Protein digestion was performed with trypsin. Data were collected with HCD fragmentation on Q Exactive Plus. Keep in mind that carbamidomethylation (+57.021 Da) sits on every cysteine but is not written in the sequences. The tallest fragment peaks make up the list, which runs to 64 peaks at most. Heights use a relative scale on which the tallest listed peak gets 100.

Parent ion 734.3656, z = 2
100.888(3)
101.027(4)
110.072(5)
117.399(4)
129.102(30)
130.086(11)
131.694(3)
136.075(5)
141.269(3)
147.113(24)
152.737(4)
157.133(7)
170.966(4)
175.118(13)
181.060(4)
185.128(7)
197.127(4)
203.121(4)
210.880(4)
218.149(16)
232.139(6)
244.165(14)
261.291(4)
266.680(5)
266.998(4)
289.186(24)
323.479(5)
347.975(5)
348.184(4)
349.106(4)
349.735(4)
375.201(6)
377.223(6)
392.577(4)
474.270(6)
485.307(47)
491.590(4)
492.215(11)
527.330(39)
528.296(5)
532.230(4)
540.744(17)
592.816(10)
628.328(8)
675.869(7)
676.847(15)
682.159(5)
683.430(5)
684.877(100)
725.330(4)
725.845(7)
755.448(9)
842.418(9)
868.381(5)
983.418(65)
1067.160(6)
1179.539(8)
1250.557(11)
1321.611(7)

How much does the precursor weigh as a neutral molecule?
Result 1466.717 Da; calc: (m/z − 1.00728) × 2.

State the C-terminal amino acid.
K (lysine).

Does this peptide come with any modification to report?
No, nothing to report.

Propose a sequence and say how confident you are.
1) DRYYGVNDPVAAK, probability 99%

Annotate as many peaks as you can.
y(1)-H2O at 129.10; y(1)-NH3 at 130.09; Imm-Y at 136.08; y(1) at 147.11; PV internal at 197.13; y(2) at 218.15; y(3) at 289.19; y(5) at 485.31; b(8)++ at 492.22; b(9)-NH3++ at 532.23; b(9)++ at 540.74; y(12)++ at 676.85; parent-NH3++ at 725.85; b(7) at 868.38; b(8) at 983.42; b(10) at 1179.54; b(12) at 1321.61

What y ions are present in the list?
y1, y2, y3, y5 and y12.

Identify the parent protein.
Uncharacterized protein (AXG93_4461s1470, A0A176WS95), residues 294 to 306 (not unique: other genes encoding it, 1).

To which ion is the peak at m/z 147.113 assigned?
What appears at m/z 147.113 is y(1), namely the last residue (K), charge 1+.

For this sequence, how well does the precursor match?
Calculation gives m/z 734.3650, hence an error of +0.9 ppm.